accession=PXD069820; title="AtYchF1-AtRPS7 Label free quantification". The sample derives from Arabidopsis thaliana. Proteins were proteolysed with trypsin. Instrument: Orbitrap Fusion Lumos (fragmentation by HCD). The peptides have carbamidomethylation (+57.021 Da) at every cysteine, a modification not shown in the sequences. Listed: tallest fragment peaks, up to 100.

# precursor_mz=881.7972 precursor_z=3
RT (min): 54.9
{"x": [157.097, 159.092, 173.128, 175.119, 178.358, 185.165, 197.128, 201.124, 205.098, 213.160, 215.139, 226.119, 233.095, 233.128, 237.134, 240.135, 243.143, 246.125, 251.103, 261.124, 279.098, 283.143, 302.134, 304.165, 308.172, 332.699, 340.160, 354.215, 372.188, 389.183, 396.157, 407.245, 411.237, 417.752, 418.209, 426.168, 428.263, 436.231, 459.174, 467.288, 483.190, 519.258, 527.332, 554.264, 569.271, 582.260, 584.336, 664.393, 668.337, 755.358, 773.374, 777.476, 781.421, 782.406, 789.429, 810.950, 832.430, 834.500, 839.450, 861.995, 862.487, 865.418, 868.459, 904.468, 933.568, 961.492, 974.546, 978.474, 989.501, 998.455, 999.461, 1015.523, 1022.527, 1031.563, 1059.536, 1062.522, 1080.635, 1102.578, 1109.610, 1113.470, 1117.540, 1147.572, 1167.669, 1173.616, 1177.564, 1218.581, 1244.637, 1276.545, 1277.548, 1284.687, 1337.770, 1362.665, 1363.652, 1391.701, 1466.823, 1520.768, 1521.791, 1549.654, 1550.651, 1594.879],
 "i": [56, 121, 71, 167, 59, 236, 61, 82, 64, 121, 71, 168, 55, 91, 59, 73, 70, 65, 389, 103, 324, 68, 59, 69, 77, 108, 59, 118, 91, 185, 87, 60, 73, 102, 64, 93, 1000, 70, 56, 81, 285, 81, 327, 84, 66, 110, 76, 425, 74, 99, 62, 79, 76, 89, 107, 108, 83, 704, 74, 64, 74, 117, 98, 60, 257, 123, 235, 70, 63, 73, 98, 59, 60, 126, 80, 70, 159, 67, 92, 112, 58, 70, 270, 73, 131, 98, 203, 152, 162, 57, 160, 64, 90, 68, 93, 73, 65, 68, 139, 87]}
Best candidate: DYFGVNPQKQEGLSFVGLHVPVGR
Reliability: 99%
PTMs: none
Calculated mass: 2642.3605 Da
Matched intensity: 59%
Backbone bonds with an ion: 18 of 23
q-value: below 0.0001
Stretches of unproven order: D1-Y2, P7-Q8, G12-L13, P21-G23
Ion assignments: 428.263 y4, 834.500 y8, 664.393 y6, 251.103 a2, 527.332 y5, 279.098 b2, 483.190 b4, 1167.669 y11, 933.568 y9, 974.546 y18++, 226.119 internal PQ, 175.119 y1, 1337.770 y13, 1080.635 y10, 1177.564 b10, 1031.563 y19++, 354.215 internal PQK, 582.260 b5, 332.699 y6++, 789.429 y15-NH3++, 417.752 y8++, 1466.823 y14, 426.168 b3, 1109.610 y21++, 1594.879 y15, 554.264 a5, 201.124 internal LS, 467.288 y9++, 777.476 y7, 308.172 internal GLH, 584.336 y11++, 668.337 internal PQKQEG, 411.237 y4-NH3, 173.128 internal LS-CO, 304.165 internal FGV, 418.209 internal FGVN, 205.098 internal FG, 861.995 y16++, 773.374 b14-H2O++, 197.128 internal VP, 407.245 internal VGLH, 237.134 internal HV, 157.097 internal GV
Probably mixed in: NKEFPWGPDGLFEVK (2+), giving 372.188 b3, 519.258 b4, 1244.637 y11, 1391.701 y12